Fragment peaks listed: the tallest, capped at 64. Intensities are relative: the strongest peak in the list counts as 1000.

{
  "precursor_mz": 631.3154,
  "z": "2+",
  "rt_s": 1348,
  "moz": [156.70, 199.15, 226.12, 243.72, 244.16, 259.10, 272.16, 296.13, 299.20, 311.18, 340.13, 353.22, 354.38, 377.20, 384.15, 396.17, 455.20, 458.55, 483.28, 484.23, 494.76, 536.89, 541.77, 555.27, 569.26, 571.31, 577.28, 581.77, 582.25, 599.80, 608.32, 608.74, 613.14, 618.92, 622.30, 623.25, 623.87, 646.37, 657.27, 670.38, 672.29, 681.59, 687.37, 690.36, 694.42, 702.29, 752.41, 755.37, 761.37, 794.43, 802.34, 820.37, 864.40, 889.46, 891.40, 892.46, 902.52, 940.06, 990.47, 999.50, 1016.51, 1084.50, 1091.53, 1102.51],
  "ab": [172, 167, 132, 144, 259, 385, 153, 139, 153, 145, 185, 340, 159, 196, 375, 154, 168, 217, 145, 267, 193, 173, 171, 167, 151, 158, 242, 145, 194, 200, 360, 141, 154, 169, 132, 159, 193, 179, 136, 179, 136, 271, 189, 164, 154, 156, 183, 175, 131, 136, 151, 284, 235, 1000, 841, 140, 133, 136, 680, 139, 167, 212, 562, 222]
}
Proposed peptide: [+57.0215]-LTVAENEAETK (80%) / something unlisted (20%)
Peak assignments:
- y3, 377.20
- y5, 577.28
- y7, 820.37
- y8, 891.40
- y9, 990.47
- y10, 1091.53
- b2, 272.16
- b5, 571.31
- b3-H2O, 353.22
- a2, 244.16

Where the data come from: The sample comes from Homo sapiens. The sample: strain: FreeStyle 293-F; material: cells; treatment: glucagon (1-29); dose: 1 µM; time: 10 min. Protein digestion was performed with trypsin.